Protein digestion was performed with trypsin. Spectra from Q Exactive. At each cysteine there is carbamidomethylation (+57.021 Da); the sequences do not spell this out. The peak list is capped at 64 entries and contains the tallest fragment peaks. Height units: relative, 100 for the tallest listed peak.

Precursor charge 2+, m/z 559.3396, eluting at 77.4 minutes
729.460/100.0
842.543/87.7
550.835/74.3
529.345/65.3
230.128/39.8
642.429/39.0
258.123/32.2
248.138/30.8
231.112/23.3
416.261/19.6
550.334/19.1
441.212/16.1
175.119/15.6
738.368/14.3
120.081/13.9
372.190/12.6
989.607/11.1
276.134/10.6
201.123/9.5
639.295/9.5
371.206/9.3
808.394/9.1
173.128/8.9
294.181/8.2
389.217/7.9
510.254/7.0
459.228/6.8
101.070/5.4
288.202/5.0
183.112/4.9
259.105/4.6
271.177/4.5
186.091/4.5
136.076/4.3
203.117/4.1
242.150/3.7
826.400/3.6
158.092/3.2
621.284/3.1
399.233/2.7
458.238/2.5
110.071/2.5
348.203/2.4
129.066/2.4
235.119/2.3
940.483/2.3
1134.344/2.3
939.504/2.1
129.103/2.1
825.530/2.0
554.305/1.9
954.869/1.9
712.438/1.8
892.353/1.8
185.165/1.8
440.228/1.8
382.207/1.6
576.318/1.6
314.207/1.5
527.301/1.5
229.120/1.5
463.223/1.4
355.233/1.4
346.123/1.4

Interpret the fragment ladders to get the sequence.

With m/z 559.3396 and charge 2+, the precursor has a neutral mass of 1116.665 Da.

y ladder from the C-terminus, baseline water + proton = 19.018:
y1 175.119: +156.101 = R
y2 288.202: +113.083 = L/I
y3 416.261: +128.059 = Q
y4 529.345: +113.084 = L/I
y5 642.429: +113.084 = L/I
y6 729.460: +87.031 = S
y7 842.543: +113.083 = L/I
y8 989.607: +147.064 = F
From the final y ion to the full peptide (MH+): 128.06 = Q

Reading from the N-terminal end, the b series starts at a proton (1.007):
b2 276.134: +275.127 = a gap that fits F + Q, or K + M(+15.99) (order open)
b3 389.217: +113.083 = L/I

QFLSIIQIR is the matched peptide, and its calculated mass is 1116.666 Da. Caveat: nothing in these steps tells L from I.

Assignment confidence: 0.99
Fragment ions:
175.119	y1
288.202	y2
416.261	y3
529.345	y4
642.429	y5
729.460	y6
842.543	y7
989.607	y8
276.134	b2
389.217	b3
158.092	y1-NH3
271.177	y2-NH3
399.233	y3-NH3
712.438	y6-NH3
258.123	b2-H2O
259.105	b2-NH3
371.206	b3-H2O
372.190	b3-NH3
458.238	b4-H2O
459.228	b4-NH3
101.070	a1
248.138	a2
550.334	p-H2O++
173.128	int. LS-CO
183.112	int. LS-H2O
201.123	int. LS
242.150	int. IQ
314.207	int. LSI
355.233	int. IIQ
120.081	imm F